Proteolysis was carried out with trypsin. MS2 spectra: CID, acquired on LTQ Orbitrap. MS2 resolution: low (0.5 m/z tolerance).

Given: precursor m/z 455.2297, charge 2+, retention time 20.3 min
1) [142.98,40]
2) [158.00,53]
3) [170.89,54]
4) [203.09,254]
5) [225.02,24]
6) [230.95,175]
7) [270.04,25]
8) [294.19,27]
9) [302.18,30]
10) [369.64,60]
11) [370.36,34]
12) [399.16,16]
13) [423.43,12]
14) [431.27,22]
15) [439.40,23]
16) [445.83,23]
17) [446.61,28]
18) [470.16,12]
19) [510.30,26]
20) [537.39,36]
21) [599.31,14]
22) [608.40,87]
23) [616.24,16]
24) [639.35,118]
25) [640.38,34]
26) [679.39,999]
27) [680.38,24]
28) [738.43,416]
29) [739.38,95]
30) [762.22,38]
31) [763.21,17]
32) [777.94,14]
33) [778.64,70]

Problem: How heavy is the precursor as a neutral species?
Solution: 908.445 Da, i.e. (m/z − 1.00728) × 2.

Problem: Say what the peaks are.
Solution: [(294.19, "y2"), (537.39, "y4"), (608.40, "y5"), (679.39, "y6"), (778.64, "y7"), (230.95, "b2"), (302.18, "b3"), (616.24, "b6"), (599.31, "b6-17"), (203.09, "a2"), (680.38, "y6 iso1")]

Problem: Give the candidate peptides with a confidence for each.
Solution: MVAANEFK
ID confidence: confident, 99%

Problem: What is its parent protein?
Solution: 2,3-diketo-L-gulonate-binding periplasmic protein YiaO (yiaO_4, A0A136WDE6, Anaerotignum neopropionicum), residues 56 to 63.

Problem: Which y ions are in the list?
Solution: y2, y4, y5, y6 and y7.

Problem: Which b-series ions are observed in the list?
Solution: b2, b3 and b6.

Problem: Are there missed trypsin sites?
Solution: No.